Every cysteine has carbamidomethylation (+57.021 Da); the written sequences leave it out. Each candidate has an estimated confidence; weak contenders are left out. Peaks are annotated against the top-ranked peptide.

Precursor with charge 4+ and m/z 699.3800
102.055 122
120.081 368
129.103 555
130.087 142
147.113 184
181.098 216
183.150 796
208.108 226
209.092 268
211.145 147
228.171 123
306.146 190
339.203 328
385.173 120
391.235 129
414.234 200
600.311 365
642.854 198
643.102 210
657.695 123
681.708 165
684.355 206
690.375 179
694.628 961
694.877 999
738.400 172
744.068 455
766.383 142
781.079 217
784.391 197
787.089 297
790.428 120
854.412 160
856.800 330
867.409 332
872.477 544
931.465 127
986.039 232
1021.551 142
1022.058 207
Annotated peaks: y1 at 147.11 | y15^2 at 872.48 | y18^2 at 986.04 | y18^3 at 657.70 | y19^2 at 1021.55 | y21^3 at 744.07 | y24^3 at 856.80 | y24^4 at 642.85 | y1-H2O at 129.10 | y1-NH3 at 130.09 | y2-H2O at 228.17 | b2-H2O at 208.11 | b2-NH3 at 209.09 | b3-NH3 at 306.15 | prec-H2O^4 at 694.63 | prec-NH3^4 at 694.88 | int. PI-CO at 183.15 | int. PI at 211.15 | int. PIQ at 339.20 | immonium E at 102.06 | y24^4 iso1 at 643.10 | y19^2 iso1 at 1022.06
ID: QPPIQSTAGAVPVRNEKGEISMEKVK picked at isotope +1 60%
Measured neutral mass: 2793.491 Da (M+1 peak)

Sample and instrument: The specimen is from Homo sapiens. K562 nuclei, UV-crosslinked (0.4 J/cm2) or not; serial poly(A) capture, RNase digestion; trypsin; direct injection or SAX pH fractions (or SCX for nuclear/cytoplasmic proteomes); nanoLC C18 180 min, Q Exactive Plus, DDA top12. Sample conditions: strain: K562; material: cytoplasmic fraction; extract: total protein; method: nanoLC-MS/MS Q Exactive Plus, data-dependent. Digest: trypsin. Fragmentation | HCD.